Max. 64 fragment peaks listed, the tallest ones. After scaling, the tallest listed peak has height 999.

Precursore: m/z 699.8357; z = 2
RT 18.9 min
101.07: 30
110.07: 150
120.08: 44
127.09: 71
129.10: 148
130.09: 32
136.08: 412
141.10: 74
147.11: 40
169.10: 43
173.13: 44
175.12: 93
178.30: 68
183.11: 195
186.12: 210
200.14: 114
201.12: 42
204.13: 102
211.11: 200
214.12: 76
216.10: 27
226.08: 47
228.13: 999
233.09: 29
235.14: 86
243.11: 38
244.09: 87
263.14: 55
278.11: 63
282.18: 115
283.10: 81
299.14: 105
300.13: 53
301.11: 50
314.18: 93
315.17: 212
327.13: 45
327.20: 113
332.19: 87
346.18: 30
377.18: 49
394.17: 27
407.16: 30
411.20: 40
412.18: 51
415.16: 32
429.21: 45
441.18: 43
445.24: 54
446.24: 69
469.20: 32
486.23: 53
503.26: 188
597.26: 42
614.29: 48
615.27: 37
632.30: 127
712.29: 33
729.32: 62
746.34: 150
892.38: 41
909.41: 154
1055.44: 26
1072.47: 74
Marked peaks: b2 at 228.13, imm Y at 136.08, y3-NH3 at 315.17, y2-H2O at 186.12, b2-NH3 at 211.11, y5 at 503.26, y8 at 909.41, y7 at 746.34, y1-H2O at 129.10, y6 at 632.30, a2 at 200.14, b3 at 327.20, int. YY-CO at 299.14, y2 at 204.13, y3-H2O at 314.18, int. NE at 244.09, y3 at 332.19, int. VY-CO at 235.14, int. NEG-H2O at 283.10, int. NV at 214.12, y9 at 1072.47, y4 at 446.24, int. YN at 278.11, y7-NH3 at 729.32, int. VY at 263.14, y5-NH3 at 486.23, int. GNQ at 300.13, int. NEG at 301.11, int. NVY at 377.18, y6-H2O at 614.29, int. NE-H2O at 226.08, y4-NH3 at 429.21, int. YY at 327.13, int. YYN at 441.18, y8-NH3 at 892.38, y1 at 147.11, int. NQ at 243.11, y6-NH3 at 615.27, int. NEGN at 415.16, y1-NH3 at 130.09, int. YNE at 407.16, imm Q at 101.07, int. NE-CO at 216.10, y9-NH3 at 1055.44
Possible identities:
* INVYYNEGNQGK (99%)
Modified residues: none
Calculated mass: 1397.6575 Da
Mass error: -0.5 ppm
Matched intensity: 79%
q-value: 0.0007
Measured neutral mass: 1397.657 Da
Order not fixed by the main ion series: I1-N2

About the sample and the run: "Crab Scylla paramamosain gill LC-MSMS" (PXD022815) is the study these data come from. This sample is of Scylla paramamosain origin. Gill proteins extracted with 8 M urea and sonication, cleaned up, separated by SDS-PAGE in five fractions, in-gel trypsin digestion, fractions pooled; C18 nanoLC with 194 min gradient on Orbitrap Fusion Lumos, DDA HCD; MaxQuant LFQ. The digestion used trypsin. Which instrument and fragmentation? Orbitrap Fusion Lumos and HCD.